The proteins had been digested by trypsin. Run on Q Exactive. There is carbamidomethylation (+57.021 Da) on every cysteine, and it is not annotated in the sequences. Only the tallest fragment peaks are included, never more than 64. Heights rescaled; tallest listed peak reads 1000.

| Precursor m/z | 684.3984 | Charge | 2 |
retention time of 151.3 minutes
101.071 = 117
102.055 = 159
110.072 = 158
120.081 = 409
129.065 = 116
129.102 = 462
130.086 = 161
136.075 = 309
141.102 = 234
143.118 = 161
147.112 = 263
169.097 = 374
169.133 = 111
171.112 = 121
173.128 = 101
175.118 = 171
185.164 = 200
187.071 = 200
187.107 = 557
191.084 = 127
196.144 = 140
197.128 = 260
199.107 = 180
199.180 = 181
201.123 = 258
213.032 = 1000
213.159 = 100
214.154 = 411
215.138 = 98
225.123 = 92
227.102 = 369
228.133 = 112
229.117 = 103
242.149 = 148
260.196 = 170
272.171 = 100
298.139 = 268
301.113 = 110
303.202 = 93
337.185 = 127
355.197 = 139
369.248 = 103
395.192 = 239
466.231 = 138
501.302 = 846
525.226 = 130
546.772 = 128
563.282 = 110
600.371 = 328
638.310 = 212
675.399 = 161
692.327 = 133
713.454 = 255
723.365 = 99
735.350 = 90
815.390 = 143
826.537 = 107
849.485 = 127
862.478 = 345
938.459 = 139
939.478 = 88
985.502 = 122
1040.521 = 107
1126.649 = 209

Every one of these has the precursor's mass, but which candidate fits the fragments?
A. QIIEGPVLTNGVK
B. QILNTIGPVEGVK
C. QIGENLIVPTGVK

C = QIGENLIVPTGVK. Looking at matched b and y ions, we get 4 for A, 4 for B and 8 for C.

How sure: 0.99
Ion assignments: {"147.112": "y1 +K", "303.202": "y3 +GV", "501.302": "y5 +PT", "600.371": "y6 +V", "713.454": "y7 +I", "826.537": "y8 +L", "1126.649": "y11 +GEN", "242.149": "b2 +QI", "129.102": "y1-H2O", "130.086": "y1-NH3", "225.123": "b2-NH3", "525.226": "b5-NH3", "638.310": "b6-NH3", "849.485": "b8-H2O", "101.071": "a1", "214.154": "a2", "301.113": "internal GEN", "355.197": "internal VPTG", "102.055": "E immonium"}